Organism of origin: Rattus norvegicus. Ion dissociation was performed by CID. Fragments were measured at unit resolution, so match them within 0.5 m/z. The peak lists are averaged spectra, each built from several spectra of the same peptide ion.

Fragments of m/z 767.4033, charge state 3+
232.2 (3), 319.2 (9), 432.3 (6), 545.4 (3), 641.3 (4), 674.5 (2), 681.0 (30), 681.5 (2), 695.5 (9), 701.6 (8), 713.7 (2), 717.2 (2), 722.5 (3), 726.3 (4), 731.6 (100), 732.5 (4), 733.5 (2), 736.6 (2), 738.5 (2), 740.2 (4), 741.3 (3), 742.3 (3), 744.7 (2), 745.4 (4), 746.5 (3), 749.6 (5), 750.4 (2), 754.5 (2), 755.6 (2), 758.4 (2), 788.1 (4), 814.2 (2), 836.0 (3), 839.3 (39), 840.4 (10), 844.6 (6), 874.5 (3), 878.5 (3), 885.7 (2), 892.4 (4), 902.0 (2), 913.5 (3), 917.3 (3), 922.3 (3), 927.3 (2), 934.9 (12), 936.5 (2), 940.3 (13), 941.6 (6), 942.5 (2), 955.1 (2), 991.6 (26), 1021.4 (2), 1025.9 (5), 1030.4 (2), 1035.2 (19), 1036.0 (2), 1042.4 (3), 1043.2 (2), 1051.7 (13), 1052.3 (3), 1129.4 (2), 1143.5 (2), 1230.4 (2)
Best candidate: VVPMADIITPNQFEAELLSGR
Confidence: confident, 99%
Not ruled out: none found
Modifications: none
Chemical formula: C102H166N26O32S
Theoretical neutral mass: 2299.1882 Da
Share of listed intensity explained: 72%
Bond coverage: 14 of 20
Residues whose order the peaks leave open: P3-A5, P10-Q12, G20-R21
Peak identities:
232.2 3 y2
319.2 9 y3
432.3 6 y4
545.4 3 y5
641.3 4 ?
674.5 2 y6
681.0 30 y12(2+)
681.5 2 ?
695.5 9 ?
701.6 8 ?
713.7 2 ?
717.2 2 ?
722.5 3 ?
726.3 4 b7
731.6 100 y13(2+)
732.5 4 ?
733.5 2 ?
736.6 2 ?
738.5 2 ?
740.2 4 ?
741.3 3 ?
742.3 3 ?
744.7 2 ?
745.4 4 y7
746.5 3 ?
749.6 5 ?
750.4 2 ?
754.5 2 ?
755.6 2 ?
758.4 2 ?
788.1 4 y14(2+)
814.2 2 ?
836.0 3 ?
839.3 39 b8
840.4 10 b8 isotope
844.6 6 y15(2+)
874.5 3 y8
878.5 3 b16(2+)
885.7 2 ?
892.4 4 ?
902.0 2 y16(2+)
913.5 3 ?
917.3 3 ?
922.3 3 ?
927.3 2 ?
934.9 12 b17(2+)
936.5 2 ?
940.3 13 b9
941.6 6 ?
942.5 2 ?
955.1 2 ?
991.6 26 b18(2+)
1021.4 2 y9
1025.9 5 ?
1030.4 2 ?
1035.2 19 b19(2+)
1036.0 2 ?
1042.4 3 ?
1043.2 2 ?
1051.7 13 y19(2+)
1052.3 3 ?
1129.4 2 ?
1143.5 2 ?
1230.4 2 ?